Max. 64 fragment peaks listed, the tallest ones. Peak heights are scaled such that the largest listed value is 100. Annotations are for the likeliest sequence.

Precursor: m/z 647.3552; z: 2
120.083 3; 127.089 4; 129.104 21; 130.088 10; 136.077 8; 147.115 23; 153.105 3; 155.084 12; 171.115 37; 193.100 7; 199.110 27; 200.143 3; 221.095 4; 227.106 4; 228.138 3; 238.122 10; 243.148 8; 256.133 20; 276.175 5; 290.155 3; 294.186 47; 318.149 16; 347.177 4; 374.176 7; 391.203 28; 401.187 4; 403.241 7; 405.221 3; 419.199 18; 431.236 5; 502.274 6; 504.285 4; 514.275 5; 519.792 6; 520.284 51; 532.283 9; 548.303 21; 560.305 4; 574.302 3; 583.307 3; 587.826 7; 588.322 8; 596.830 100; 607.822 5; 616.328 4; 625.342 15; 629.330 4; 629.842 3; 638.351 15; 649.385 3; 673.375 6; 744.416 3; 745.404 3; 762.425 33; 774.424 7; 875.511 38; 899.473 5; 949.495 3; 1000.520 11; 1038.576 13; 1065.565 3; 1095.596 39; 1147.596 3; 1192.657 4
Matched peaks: 147.115 -> y1 +K | 294.186 -> y2 +F | 520.284 -> y4 +PE | 762.425 -> y6 +NK | 875.511 -> y7 +I | 1038.576 -> y8 +Y | 519.792 -> y8++ | 1095.596 -> y9 +G | 548.303 -> y9++ | 1192.657 -> y10 +P | 596.830 -> y10++ | 199.110 -> b2 +TP | 256.133 -> b3 +G | 419.199 -> b4 +Y | 532.283 -> b5 +I | 774.424 -> b7 +NK | 1000.520 -> b9 +PE | 1147.596 -> b10 +F | 574.302 -> b10++ | 129.104 -> y1-H2O | 130.088 -> y1-NH3 | 276.175 -> y2-H2O | 405.221 -> y3-H2O | 502.274 -> y4-H2O | 744.416 -> y6-H2O | 745.404 -> y6-NH3 | 587.826 -> y10-H2O++ | 588.322 -> y10-NH3++ | 238.122 -> b3-H2O | 401.187 -> b4-H2O | 514.275 -> b5-H2O | 171.115 -> a2 | 228.138 -> a3 | 391.203 -> a4 | 504.285 -> a5 | 638.351 -> p-H2O++ | 127.089 -> int(PG-CO) | 155.084 -> int(PG) | 193.100 -> int(GY-CO) | 221.095 -> int(GY) | 227.106 -> int(PE) | 243.148 -> int(NK) | 318.149 -> int(PGY) | 374.176 -> int(PEF) | 431.236 -> int(PGYI) | 673.375 -> int(PGYINK) | 120.083 -> F immonium | 136.077 -> Y immonium
Interpretation: TPGYINKPEFK (high, 99%)
PTMs: none | Chemical formula: C61H92N14O17 | Error: +15.0 ppm | Cleavages seen: 8 of 10 | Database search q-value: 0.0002 | Neutral mass: 1292.696 Da

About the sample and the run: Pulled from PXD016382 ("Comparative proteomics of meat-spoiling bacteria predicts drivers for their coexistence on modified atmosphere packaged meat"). Recorded for this sample: material: bacterial cells; medium: meat simulation medium; time: exponential growth phase. Proteolysis: trypsin. For these measurements the instrument was Q Exactive HF-X and fragmentation was done by HCD.